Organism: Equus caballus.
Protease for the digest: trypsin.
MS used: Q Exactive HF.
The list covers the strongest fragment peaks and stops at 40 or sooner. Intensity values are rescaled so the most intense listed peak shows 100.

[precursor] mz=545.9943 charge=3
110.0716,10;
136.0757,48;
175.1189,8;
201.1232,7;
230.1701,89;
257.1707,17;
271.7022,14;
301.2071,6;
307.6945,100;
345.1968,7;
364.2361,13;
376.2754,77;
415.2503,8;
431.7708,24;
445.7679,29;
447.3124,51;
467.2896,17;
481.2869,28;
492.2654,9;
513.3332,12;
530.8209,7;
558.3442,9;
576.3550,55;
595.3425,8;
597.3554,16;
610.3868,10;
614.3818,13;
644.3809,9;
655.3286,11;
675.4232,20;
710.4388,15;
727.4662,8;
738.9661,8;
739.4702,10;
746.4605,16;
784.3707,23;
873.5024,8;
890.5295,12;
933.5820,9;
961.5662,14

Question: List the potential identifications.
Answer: [+229.1629]-RLDLYAVEAK[+229.1629]
Confidence: 0.99
Other contenders: -

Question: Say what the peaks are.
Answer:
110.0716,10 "unknown";
136.0757,48 "Y immonium";
175.1189,8 "unknown";
201.1232,7 "unknown";
230.1701,89 "intact tag";
257.1707,17 "unknown";
271.7022,14 "unknown";
301.2071,6 "unknown";
307.6945,100 "b3++";
345.1968,7 "unknown";
364.2361,13 "b4++";
376.2754,77 "y1+";
415.2503,8 "unknown";
431.7708,24 "unknown";
445.7679,29 "b5++";
447.3124,51 "y2+";
467.2896,17 "unknown";
481.2869,28 "b6++";
492.2654,9 "unknown";
513.3332,12 "unknown";
530.8209,7 "b7++";
558.3442,9 "y3-H2O+";
576.3550,55 "y3+";
595.3425,8 "b8++";
597.3554,16 "b3-NH3+";
610.3868,10 "unknown";
614.3818,13 "b3+";
644.3809,9 "unknown";
655.3286,11 "unknown";
675.4232,20 "y4+";
710.4388,15 "b4-NH3+";
727.4662,8 "b4+";
738.9661,8 "unknown";
739.4702,10 "unknown";
746.4605,16 "y5+";
784.3707,23 "unknown";
873.5024,8 "b5-NH3+";
890.5295,12 "b5+";
933.5820,9 "a6+";
961.5662,14 "b6+"